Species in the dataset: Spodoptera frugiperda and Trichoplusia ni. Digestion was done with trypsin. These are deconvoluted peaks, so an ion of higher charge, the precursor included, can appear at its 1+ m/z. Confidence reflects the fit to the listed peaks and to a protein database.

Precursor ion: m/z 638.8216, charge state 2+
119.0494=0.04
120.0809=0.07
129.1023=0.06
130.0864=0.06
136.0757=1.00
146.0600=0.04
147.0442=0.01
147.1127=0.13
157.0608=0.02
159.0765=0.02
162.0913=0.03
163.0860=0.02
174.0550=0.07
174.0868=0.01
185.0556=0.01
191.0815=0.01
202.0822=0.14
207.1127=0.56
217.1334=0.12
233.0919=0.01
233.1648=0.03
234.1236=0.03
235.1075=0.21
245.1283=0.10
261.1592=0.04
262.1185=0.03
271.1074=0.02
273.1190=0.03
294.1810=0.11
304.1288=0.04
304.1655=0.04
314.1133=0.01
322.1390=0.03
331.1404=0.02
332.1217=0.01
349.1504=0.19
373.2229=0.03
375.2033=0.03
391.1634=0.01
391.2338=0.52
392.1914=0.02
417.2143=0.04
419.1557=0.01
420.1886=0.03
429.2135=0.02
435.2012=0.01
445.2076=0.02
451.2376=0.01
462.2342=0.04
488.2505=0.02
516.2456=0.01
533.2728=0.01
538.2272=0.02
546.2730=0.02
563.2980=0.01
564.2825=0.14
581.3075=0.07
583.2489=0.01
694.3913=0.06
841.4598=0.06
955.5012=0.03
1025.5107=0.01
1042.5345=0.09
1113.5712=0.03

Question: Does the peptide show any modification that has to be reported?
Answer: Yes, the peptide bears oxidation to kynurenine on W7.

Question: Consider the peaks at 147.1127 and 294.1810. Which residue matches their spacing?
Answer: Delta = 147.0683; match: phenylalanine (F) (residue mass 147.0684).

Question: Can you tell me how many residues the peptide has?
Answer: Peptide length = 10 residues.

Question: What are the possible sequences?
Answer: YASNFLW[Trp->Kynurenin]PFK [probable]

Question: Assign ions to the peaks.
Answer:
* 120.0809 = F immonium
* 129.1023 = y1-H2O
* 130.0864 = y1-NH3
* 136.0757 = Y immonium
* 147.1127 = y1
* 159.0765 = int AS
* 174.0868 = int SN-CO
* 202.0822 = int SN
* 207.1127 = a2
* 217.1334 = int PF-CO
* 233.1648 = int FL-CO
* 234.1236 = int NF-CO
* 235.1075 = b2
* 245.1283 = int PF
* 261.1592 = int FL
* 262.1185 = int NF
* 273.1190 = int ASN
* 294.1810 = y2
* 304.1288 = b3-H2O
* 304.1655 = int LW[Trp->Kynurenin]
* 322.1390 = b3
* 331.1404 = int SNF-H2O
* 349.1504 = int SNF
* 373.2229 = y3-H2O
* 375.2033 = int NFL
* 391.2338 = y3
* 419.1557 = b4-NH3
* 420.1886 = int ASNF
* 435.2012 = int W[Trp->Kynurenin]PF
* 462.2342 = int SNFL
* 563.2980 = y4-H2O
* 564.2825 = y4-NH3
* 581.3075 = y4
* 583.2489 = b5
* 694.3913 = y5
* 841.4598 = y6
* 955.5012 = y7
* 1025.5107 = y8-NH3
* 1042.5345 = y8
* 1113.5712 = y9

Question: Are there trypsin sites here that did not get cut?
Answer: No, none.

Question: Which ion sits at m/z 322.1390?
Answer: mz=322.1390; ion=b3; description=the first 3 residues (YAS), charge 1+